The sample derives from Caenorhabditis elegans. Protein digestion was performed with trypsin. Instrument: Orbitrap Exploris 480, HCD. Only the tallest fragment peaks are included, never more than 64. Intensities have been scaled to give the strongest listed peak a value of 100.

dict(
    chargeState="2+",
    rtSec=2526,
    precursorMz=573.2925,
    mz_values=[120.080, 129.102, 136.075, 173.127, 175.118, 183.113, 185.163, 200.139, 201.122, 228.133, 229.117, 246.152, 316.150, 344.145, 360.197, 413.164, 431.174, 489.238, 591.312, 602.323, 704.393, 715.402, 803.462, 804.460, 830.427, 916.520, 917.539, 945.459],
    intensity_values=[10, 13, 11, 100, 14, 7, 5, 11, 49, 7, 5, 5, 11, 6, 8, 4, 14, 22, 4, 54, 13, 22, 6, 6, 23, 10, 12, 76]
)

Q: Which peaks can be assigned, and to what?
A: y1 at 175.118 | y2 at 246.152 | y3 at 360.197 | y4 at 489.238 | y5 at 602.323 | y6 at 715.402 | y7 at 830.427 | y8 at 945.459 | b2 at 201.122 | b3 at 316.150 | b4 at 431.174 | b2-18 at 183.113 | b4-18 at 413.164 | a2 at 173.127 | internal-LD at 229.117 | internal-LDD at 344.145

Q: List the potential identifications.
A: SLDDILENAR (confident, 99%)

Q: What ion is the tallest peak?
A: Identity of m/z 173.127: a2 - the first 2 residues (SL), charge 1+, minus CO.